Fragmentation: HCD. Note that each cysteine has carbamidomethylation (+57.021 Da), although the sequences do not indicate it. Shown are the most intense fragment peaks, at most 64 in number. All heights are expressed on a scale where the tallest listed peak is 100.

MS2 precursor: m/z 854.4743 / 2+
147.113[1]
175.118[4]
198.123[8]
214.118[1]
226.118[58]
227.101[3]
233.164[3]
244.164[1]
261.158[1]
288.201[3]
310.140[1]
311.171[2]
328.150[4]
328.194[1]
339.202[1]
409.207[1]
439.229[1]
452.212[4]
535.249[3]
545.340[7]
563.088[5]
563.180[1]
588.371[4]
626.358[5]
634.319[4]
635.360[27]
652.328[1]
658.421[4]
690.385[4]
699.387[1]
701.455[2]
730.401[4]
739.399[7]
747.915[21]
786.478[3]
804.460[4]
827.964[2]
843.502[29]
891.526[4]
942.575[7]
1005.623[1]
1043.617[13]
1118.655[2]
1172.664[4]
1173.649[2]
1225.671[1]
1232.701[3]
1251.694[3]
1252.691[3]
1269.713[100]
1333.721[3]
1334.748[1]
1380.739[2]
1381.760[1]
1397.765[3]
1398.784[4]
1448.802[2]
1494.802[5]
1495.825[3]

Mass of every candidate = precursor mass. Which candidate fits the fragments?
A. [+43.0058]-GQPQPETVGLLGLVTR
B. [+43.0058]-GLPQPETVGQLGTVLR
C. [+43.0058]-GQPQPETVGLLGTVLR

It is B, [+43.0058]-GLPQPETVGQLGTVLR.

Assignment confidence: 99%
Peak labels: 175.118 = y1 | 288.201 = y2 | 545.340 = y5 | 658.421 = y6 | 786.478 = y7 | 843.502 = y8 | 942.575 = y9 | 1043.617 = y10 | 1172.664 = y11 | 1269.713 = y12 | 635.360 = y12²⁺ | 1397.765 = y13 | 699.387 = y13²⁺ | 747.915 = y14²⁺ | 804.460 = y15²⁺ | 214.118 = b2 | 311.171 = b3 | 439.229 = b4 | 1251.694 = y12-H2O | 1252.691 = y12-NH3 | 626.358 = y12-H2O²⁺ | 1380.739 = y13-NH3 | 690.385 = y13-H2O²⁺ | 739.399 = y14-NH3²⁺ | 198.123 = PQ-CO internal | 226.118 = PQ internal | 227.101 = PE internal | 310.140 = PET-H2O internal | 328.150 = PET internal | 339.202 = LPQ internal | 452.212 = PQPE internal | 652.328 = PQPETV internal